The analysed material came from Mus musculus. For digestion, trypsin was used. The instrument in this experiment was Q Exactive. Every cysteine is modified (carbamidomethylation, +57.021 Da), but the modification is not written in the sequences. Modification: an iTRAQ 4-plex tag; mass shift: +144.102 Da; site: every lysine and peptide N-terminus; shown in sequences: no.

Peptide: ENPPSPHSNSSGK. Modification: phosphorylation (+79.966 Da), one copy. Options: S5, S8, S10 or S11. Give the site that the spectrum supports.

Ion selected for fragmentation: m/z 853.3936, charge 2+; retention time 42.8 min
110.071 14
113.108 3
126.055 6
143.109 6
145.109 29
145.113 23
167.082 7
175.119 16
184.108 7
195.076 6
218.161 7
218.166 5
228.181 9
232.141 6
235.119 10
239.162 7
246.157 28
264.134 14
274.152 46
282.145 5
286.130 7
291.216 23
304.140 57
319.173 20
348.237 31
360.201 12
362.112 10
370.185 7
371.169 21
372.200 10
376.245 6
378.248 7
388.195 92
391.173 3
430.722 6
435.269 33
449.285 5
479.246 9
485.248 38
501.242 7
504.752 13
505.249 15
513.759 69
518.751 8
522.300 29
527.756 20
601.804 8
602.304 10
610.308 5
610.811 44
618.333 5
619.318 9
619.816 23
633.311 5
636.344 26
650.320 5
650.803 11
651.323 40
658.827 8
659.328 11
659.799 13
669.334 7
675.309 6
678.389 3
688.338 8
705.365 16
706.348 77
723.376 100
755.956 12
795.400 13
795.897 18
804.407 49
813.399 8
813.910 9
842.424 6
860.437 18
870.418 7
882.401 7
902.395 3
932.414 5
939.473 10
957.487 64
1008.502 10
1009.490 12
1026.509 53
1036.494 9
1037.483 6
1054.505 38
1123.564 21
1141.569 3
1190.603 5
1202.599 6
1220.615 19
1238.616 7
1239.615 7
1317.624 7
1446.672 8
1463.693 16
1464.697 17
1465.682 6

S5 is the site: ENPPS(+79.97)PHSNSSGK. Putting the modification on S5 matches y6 at 723.376, y7 at 860.437 and y8 at 957.487; putting it on S8 does not. Localization to S5 is in line with y4 at 522.300, y6 at 723.376 and y8 at 957.487; localization to S10 is not. The site that agrees with y3 at 435.269, y6 at 723.376 and y8 at 957.487 is S5 and not S11.

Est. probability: 99%
Annotation:
291.216: y1
348.237: y2
435.269: y3
522.300: y4
636.344: y5
723.376: y6
860.437: y7
430.722: y7++
957.487: y8
479.246: y8++
659.799: y11++
274.152: b1
388.195: b2
485.248: b3
618.333: y5-H2O
619.318: y5-NH3
705.365: y6-H2O
706.348: y6-NH3
842.424: y7-H2O
939.473: y8-H2O
1026.509: y9-H3PO4
513.759: y9-H3PO4++
1123.564: y10-H3PO4
1220.615: y11-H3PO4
610.811: y11-H3PO4++
370.185: b2-H2O
371.169: b2-NH3
651.323: b5-H3PO4
246.157: a1
360.201: a2
804.407: prec-H3PO4++
235.119: int. PH
362.112: int. PPS(+79.97)
110.071: imm(H)
145.109: intact tag